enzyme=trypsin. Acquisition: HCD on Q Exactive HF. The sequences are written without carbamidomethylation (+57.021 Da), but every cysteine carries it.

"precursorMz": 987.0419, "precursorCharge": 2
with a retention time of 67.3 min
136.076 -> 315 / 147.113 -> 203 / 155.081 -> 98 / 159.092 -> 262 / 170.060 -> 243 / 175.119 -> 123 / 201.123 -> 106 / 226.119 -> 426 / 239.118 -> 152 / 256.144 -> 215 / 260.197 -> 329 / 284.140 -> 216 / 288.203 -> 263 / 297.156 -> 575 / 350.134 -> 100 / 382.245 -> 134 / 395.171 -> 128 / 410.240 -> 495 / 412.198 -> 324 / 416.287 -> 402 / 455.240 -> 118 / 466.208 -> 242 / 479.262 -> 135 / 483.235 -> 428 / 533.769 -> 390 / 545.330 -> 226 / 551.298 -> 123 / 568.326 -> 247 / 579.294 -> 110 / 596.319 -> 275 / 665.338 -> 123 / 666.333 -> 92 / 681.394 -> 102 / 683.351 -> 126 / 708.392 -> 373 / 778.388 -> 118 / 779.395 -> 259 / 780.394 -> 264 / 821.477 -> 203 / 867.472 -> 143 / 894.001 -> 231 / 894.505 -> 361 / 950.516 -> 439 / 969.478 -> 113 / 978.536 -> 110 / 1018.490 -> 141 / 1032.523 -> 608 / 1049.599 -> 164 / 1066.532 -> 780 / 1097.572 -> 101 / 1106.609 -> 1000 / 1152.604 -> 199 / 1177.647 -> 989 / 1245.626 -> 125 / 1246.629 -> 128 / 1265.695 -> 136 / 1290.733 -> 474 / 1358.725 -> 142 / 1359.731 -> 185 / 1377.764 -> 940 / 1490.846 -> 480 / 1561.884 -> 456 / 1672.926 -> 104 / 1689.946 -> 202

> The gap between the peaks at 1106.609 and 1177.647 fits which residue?
The distance between the peaks is 71.038, which fits the residue mass of alanine (A), 71.037.

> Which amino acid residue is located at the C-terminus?
K, that is, lysine.

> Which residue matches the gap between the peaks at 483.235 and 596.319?
The gap is 113.084, which matches leucine or isoleucine (L/I), residue mass 113.084.

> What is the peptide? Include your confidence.
WPQALSLAGVEIYEGVLK
Reliability: 99%

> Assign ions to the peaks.
  136.076 Imm-Y
  147.113 y1
  159.092 Imm-W
  201.123 LS internal
  226.119 PQ internal
  256.144 a2
  260.197 y2
  284.140 b2
  297.156 PQA internal
  350.134 YEG internal
  395.171 b3-NH3
  410.240 PQAL internal
  412.198 b3
  416.287 y4
  455.240 a4
  466.208 b4-NH3
  483.235 b4
  545.330 y5
  568.326 a5
  579.294 b5-NH3
  596.319 b5
  665.338 b6-H2O
  683.351 b6
  708.392 y6
  821.477 y7
  867.472 b8
  894.001 y17 2+
  894.505 y17 2+ 13C
  950.516 y8
  978.536 parent-NH3 2+
  1106.609 y10
  1152.604 b11
  1177.647 y11
  1265.695 b12
  1290.733 y12
  1377.764 y13
  1490.846 y14
  1561.884 y15
  1672.926 y16-NH3
  1689.946 y16